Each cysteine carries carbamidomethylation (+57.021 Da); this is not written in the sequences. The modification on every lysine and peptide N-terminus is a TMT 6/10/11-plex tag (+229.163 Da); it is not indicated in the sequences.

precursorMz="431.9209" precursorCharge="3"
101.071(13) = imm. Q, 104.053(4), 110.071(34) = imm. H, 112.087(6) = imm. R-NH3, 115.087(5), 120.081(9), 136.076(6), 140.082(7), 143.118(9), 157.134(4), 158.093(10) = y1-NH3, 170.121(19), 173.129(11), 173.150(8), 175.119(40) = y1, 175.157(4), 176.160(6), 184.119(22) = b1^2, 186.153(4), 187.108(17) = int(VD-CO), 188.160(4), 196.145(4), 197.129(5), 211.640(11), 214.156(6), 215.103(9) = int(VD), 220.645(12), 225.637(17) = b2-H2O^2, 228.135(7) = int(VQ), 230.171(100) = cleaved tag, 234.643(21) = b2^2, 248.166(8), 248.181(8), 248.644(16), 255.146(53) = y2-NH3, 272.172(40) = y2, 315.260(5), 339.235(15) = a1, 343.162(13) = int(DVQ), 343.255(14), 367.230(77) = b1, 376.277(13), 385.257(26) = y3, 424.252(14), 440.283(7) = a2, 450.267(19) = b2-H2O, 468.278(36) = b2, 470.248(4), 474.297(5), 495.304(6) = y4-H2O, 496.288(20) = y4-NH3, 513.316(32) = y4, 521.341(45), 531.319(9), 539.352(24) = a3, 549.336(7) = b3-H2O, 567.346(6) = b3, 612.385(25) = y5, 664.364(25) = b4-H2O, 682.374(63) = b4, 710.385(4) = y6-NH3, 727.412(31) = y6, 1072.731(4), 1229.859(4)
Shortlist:
  HTVDVQLPR, 0.99
Elemental formula: C54[13C]4H97N16[15N]O16 | Calculated monoisotopic mass: 1292.7404 Da | Source protein: Isoform 3 of Ligand-dependent corepressor (LCOR, Q96JN0-3) | Observed mass: 1292.741 Da

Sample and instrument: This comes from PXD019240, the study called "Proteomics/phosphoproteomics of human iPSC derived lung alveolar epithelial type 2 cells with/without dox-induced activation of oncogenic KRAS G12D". Organism: Homo sapiens. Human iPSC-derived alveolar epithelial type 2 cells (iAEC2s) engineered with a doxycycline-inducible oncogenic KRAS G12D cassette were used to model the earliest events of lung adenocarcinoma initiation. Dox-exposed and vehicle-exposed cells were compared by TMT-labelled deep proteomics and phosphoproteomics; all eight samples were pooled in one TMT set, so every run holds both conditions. Recorded for this sample: strain: iPSC line with NKX2-1 GFP and SFTPC tdTomato reporters; material: iPSC-derived alveolar epithelial type 2 cells; genotype: doxycycline-inducible KRAS G12D in AAVS1; extract: whole proteome; tmt mix: doxycycline vs vehicle. Protein cleavage by trypsin. Acquisition instrument: Q Exactive HF-X. Fragment m/z values are singly charged equivalents where a charge could be assigned, and as recorded otherwise.